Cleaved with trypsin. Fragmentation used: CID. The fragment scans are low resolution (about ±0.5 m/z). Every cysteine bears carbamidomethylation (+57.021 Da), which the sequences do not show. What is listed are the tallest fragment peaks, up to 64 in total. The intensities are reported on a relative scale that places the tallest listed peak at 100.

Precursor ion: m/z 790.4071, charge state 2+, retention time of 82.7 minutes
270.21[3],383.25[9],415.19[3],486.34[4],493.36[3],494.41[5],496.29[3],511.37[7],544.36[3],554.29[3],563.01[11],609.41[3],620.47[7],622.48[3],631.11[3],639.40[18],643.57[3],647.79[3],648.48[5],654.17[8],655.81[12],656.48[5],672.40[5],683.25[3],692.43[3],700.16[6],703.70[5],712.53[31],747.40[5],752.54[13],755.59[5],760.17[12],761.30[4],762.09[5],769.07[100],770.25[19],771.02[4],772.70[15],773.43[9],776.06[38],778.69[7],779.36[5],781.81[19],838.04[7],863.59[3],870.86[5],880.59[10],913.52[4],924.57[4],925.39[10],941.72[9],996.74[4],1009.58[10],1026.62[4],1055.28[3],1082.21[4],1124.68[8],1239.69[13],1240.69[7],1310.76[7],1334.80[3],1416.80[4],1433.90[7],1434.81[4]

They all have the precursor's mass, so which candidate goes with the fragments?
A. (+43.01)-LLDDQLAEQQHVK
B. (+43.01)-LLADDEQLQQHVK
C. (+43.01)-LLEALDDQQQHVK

B
Matched b and y fragment ions: 10 for A, 18 for B and 10 for C.

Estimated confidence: probable
Assignments: y12++ (712.53) | parent-H2O++ (781.81) | y5+ (639.40) | y10+ (1239.69) | y6+ (752.54) | y11++ (655.81) | y9++ (563.01) | y8+ (1009.58) | y7+ (880.59) | y3+ (383.25) | b8+ (941.72) | y9+ (1124.68) | y11+ (1310.76) | y4+ (511.37) | y10+ isotope (1240.69) | b12+ (1433.90) | y10++ (620.47) | y4-NH3+ (494.41) | a6+ (672.40) | a8+ (913.52) | b12-NH3+ (1416.80) | b12+ isotope (1434.81) | b8-NH3+ (924.57) | y4-H2O+ (493.36) | y5-NH3+ (622.48) | b11+ (1334.80) | y7-NH3+ (863.59) | b2+ (270.21)